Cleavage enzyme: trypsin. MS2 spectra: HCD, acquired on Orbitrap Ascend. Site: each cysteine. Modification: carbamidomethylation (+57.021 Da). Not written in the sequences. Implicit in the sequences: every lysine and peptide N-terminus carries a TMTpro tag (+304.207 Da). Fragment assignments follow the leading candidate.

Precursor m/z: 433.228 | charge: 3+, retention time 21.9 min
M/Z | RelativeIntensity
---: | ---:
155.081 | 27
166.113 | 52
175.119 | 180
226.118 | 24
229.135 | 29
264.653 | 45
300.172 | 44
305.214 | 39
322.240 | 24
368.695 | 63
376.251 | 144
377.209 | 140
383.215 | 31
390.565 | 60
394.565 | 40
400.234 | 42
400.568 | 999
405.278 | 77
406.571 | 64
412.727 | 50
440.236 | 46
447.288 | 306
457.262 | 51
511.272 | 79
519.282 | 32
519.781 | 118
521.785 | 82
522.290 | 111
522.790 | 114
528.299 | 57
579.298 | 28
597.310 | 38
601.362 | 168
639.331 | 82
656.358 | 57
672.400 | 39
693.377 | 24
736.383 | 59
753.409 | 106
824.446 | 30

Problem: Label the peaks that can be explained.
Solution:
175.12 y1 +R
166.11 y2^2+ +R
376.25 b1 +A
447.29 b2 +A
601.36 b4 +PG
672.40 b5 +A
457.26 y4-H3PO4
229.14 y4-H3PO4^2+
528.30 y5-H3PO4
264.65 y5-H3PO4^2+
300.17 y6-H3PO4^2+
656.36 y7-H3PO4
753.41 y8-H3PO4
377.21 y8-H3PO4^2+
824.45 y9-H3PO4
412.73 y9-H3PO4^2+
400.57 precursor-H3PO4^3+
155.08 int(PG)
226.12 int(APG)
305.21 intact tag

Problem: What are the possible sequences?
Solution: AAPGAAGS(+79.97)RR
ID confidence: 99%
Could also be: none

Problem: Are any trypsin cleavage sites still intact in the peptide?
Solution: Yes; the enzyme missed 1, after R9.

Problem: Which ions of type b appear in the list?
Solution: b1, b2, b4 and b5.

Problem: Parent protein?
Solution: Histone H1.10 (H1-10, Q92522), residues 147 to 156.